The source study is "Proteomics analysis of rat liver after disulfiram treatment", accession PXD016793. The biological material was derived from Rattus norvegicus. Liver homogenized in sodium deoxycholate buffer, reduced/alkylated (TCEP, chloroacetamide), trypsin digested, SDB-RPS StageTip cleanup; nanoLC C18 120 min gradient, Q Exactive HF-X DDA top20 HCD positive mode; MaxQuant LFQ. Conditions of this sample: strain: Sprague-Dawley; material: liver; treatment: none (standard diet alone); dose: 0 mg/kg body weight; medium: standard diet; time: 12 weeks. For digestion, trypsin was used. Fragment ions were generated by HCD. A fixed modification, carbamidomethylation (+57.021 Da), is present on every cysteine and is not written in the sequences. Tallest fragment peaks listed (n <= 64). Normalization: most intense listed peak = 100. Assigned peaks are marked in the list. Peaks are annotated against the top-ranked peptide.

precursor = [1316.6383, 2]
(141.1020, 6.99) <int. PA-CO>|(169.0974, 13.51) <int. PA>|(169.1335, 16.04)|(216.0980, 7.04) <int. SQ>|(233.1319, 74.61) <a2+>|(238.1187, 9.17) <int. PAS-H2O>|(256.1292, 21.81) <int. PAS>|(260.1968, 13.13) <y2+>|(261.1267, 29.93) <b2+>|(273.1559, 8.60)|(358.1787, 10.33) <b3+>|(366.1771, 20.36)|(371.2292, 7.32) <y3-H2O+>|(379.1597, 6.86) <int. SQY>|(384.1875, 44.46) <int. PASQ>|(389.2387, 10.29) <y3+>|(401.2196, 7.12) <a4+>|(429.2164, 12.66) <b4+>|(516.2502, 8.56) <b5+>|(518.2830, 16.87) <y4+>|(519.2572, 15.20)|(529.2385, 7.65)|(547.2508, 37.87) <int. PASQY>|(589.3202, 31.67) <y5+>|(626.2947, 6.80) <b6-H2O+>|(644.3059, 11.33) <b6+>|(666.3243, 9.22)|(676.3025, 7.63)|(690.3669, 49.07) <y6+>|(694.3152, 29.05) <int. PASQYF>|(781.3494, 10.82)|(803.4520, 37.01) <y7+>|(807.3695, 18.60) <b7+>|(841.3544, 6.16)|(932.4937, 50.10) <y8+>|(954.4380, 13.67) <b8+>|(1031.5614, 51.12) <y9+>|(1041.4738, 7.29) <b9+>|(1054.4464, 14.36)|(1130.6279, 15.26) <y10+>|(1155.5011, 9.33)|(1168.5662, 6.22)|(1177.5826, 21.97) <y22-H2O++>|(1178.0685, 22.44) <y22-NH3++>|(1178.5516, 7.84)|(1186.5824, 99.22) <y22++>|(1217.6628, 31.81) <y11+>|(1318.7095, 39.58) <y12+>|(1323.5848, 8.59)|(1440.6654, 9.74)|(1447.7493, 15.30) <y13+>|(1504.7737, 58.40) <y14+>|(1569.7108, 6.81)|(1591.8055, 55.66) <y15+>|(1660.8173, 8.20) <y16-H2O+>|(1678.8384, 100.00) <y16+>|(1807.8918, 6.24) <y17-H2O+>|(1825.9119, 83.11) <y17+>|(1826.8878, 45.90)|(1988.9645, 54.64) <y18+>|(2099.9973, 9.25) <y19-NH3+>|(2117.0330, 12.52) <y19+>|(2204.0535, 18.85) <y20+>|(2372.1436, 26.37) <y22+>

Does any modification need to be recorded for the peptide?
Yes, it has oxidation on M1.

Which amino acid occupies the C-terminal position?
Lysine [K].

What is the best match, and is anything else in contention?
- M(ox)IPASQYFSSGETSVVELTAEELK, probability 0.99

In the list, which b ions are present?
b2, b3, b4, b5, b6, b7, b8 and b9.

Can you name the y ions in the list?
y2, y3, y4, y5, y6, y7, y8, y9, y10, y11, y12, y13, y14, y15, y16, y17, y18, y19, y20 and y22.

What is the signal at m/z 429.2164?
The m/z 429.2164 peak is b4+, meaning the first 4 residues (MIPA), charge 1+.